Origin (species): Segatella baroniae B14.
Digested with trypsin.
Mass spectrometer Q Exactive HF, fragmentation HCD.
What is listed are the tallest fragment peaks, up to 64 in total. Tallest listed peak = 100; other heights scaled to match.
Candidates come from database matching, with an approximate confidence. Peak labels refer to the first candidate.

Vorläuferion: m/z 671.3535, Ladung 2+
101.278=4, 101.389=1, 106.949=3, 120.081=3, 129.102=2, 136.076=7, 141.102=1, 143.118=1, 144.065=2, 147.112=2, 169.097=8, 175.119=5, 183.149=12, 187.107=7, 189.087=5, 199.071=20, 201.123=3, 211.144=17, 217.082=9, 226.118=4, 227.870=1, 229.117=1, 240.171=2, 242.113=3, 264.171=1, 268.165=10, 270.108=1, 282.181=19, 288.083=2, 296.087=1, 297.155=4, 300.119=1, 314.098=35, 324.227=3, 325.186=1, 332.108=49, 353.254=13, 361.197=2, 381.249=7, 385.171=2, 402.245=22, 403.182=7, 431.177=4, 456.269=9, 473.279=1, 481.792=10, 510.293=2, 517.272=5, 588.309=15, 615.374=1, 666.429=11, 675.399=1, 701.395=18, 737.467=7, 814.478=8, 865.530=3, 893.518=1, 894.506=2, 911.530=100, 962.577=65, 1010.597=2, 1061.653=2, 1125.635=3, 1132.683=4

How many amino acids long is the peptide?
Length: 13 residues.

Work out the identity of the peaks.
175.12	y1
189.09	a2
199.07	b2-H2O
217.08	b2
314.10	b3-H2O
324.23	internal-PLI
332.11	b3
402.25	y4
403.18	a4
431.18	b4
456.27	y9^2+
510.29	internal-PLIAD
517.27	y5
588.31	y6
701.40	y7
814.48	y8
893.52	y9-H2O
894.51	y9-NH3
911.53	y9
1010.60	y10
1125.64	y11

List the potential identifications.
DTDVPLIADGGLR
Chance of being right: 0.99
Other contenders: none in contention
Likely co-fragmented peptide: LPAVPQAPAPLIR/2 at m/z 671.91, with b2 211.14, b3 282.18, b4 381.25, y6 666.43, y7 737.47, y8 865.53, y9 962.58, y11 1132.68